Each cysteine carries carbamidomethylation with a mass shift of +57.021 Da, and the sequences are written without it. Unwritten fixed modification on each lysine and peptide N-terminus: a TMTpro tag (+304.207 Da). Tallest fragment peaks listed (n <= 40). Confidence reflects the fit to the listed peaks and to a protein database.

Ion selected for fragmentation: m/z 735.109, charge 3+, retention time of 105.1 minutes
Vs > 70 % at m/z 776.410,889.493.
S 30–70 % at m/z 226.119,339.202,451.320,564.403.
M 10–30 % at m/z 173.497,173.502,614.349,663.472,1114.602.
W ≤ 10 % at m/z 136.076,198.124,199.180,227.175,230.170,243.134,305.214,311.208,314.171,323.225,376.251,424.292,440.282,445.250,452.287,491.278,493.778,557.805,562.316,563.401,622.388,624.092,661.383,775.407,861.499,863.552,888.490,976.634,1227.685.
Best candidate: ADGLDIPQLLEAVLK (confident)
Modifications: only the fixed ones | Chemical formula: C88[13C]14H173N19[15N]4O29 | Matched intensity: 81% | Observed mass: 2202.305 Da | Residues the ladder does not order: G3-L4, P7-Q8, E11-A12
Peaks accounted for:
m/z 889.493: b6
m/z 776.410: b5
m/z 226.119: int(PQ)
m/z 451.320: y1
m/z 564.403: y2
m/z 339.202: int(IPQ)
m/z 663.472: y3
m/z 1114.602: b8
m/z 198.124: int(PQ-CO)
m/z 861.499: a6
m/z 199.180: int(LL-CO)
m/z 491.278: b2
m/z 452.287: int(IPQL)
m/z 661.383: b4
m/z 243.134: int(LE)
m/z 376.251: b1
m/z 976.634: y6
m/z 305.214: tag ion
m/z 1227.685: b9
m/z 314.171: int(LEA)
m/z 863.552: y5
m/z 227.175: int(LL)

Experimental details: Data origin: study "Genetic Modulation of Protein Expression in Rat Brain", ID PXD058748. organism=Rattus norvegicus. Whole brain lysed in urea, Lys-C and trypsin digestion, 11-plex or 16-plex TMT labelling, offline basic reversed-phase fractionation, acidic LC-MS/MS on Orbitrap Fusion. The sample: material: whole brain. Digestion of the proteins employed trypsin. Spectra were acquired by HCD fragmentation; the instrument was Orbitrap Fusion.